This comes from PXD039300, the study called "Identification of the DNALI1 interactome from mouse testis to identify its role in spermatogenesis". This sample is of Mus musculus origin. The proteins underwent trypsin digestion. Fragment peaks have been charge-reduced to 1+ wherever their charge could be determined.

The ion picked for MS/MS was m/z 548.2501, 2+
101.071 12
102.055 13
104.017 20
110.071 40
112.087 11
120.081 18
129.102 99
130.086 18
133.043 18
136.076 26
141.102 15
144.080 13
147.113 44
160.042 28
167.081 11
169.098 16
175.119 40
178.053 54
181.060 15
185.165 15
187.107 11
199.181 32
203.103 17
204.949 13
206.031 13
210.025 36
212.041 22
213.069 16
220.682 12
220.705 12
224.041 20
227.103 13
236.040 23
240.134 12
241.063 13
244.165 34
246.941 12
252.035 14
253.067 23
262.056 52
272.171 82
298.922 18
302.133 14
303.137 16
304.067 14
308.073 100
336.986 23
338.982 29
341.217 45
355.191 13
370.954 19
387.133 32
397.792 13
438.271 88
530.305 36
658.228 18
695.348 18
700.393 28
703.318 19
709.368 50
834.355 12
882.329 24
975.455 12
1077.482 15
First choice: C(cam)PEPC(pam)PPPK
How sure: 0.60
Also possible: -
What each peak is: 102.055 (imm. E), 129.102 (y1-H2O), 130.086 (y1-NH3), 133.043 (a1), 147.113 (y1), 244.165 (y2), 341.217 (y3), 355.191 (y6++), 387.133 (b3), 438.271 (y4), 658.228 (b5), 709.368 (y6)